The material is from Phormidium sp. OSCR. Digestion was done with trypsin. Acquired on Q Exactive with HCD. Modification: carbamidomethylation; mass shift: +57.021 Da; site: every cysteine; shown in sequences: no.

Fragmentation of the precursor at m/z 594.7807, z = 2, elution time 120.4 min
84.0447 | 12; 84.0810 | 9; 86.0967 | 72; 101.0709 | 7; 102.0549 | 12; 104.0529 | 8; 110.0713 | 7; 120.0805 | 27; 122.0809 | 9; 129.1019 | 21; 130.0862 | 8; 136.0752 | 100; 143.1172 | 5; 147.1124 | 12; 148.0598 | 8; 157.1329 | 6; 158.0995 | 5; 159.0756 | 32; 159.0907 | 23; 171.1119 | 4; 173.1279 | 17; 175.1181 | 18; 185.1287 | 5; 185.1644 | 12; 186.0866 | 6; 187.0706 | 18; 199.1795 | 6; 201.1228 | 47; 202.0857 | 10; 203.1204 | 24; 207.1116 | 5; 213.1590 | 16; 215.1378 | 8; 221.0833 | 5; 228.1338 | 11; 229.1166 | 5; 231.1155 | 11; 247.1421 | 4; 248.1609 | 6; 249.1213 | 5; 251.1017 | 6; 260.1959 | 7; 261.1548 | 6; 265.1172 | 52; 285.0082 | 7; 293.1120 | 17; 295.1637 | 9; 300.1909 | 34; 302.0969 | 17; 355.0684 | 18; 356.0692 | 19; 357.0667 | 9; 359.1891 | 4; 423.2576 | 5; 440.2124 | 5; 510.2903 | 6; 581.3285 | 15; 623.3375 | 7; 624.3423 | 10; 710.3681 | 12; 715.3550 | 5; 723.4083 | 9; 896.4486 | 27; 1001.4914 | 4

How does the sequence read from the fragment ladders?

Precursor at m/z 594.7807 and 2+, hence neutral mass 1187.547 Da.

Reading the y ions from the C-terminus, with water plus a proton (19.018) as the start:
y1 147.1124: +128.0946 = K
y2 260.1959: +113.0835 = L/I
y3 423.2576: +163.0617 = Y
y4 510.2903: +87.0327 = S
y5 581.3285: +71.0382 = A
y6 710.3681: +129.0396 = E
y7 896.4486: +186.0805 = W
From: last y ion; to: whole peptide (MH+); difference: 292.11 = tentatively E + Y, order unknown

These singly charged ions give only part of the sequence: [gap 292.11]WEASYLK. Leu and Ile weigh the same, so both are written L.

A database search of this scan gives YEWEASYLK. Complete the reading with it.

YE accounts for the 292.11 gap (calc. 292.106).
Its calculated mass is 1187.550 Da, and the precursor gives 1187.547.

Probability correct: 99%
What each peak is: 147.1124 y1 +K, 260.1959 y2 +L, 423.2576 y3 +Y, 510.2903 y4 +S, 581.3285 y5 +A, 710.3681 y6 +E, 896.4486 y7 +W, 293.1120 b2 +YE, 129.1019 y1-H2O, 130.0862 y1-NH3, 440.2124 y7-NH3++, 265.1172 a2, 84.0447 imm E-H2O, 84.0810 imm K-NH3, 86.0967 imm L/I, 102.0549 imm E, 136.0752 imm Y, 159.0907 imm W